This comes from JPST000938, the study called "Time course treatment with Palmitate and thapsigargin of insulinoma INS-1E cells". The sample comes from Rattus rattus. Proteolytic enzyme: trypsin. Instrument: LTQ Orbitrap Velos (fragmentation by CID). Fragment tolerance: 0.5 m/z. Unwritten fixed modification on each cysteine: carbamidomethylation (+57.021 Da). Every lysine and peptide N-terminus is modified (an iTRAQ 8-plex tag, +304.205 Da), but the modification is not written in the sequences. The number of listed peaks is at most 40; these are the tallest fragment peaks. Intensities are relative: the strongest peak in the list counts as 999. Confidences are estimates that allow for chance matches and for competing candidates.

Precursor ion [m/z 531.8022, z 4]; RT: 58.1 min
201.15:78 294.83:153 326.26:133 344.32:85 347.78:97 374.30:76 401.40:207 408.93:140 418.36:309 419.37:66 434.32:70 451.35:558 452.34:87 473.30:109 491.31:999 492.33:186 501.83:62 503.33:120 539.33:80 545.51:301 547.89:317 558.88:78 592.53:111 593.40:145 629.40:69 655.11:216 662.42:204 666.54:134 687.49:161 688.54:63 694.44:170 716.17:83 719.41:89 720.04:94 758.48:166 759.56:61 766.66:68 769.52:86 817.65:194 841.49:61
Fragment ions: 451.35 y1, 593.40 y3, 694.44 y4, 347.78 y4(2+), 655.11 y10(2+), 719.41 y11(2+), 817.65 y13(2+), 491.31 b2, 294.83 b3(2+), 687.49 b4, 408.93 b5(2+), 501.83 b7(2+), 545.51 b8(2+), 666.54 b10(2+), 716.17 b11(2+), 766.66 b12(2+), 434.32 y1-NH3, 473.30 b2-H2O, 452.34 y1 M+1, 492.33 b2 M+1, 688.54 b4 M+1
ID: SVPVEGESELVTAAK (prob. 0.90)
Formula: C79[13C]14H158N22[15N]2O31
Theoretical neutral mass: 2123.1935 Da
Precursor mass error: -6.5 ppm
Intensity explained: 63%
Backbone bonds with an ion: 10 of 14
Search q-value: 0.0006
Source protein: General vesicular transport factor p115 (Uso1, P41542)
Location: 828-842
Neutral mass: 2123.180 Da
Residues the ladder does not order: S1-V2, G6-E7, E9-L10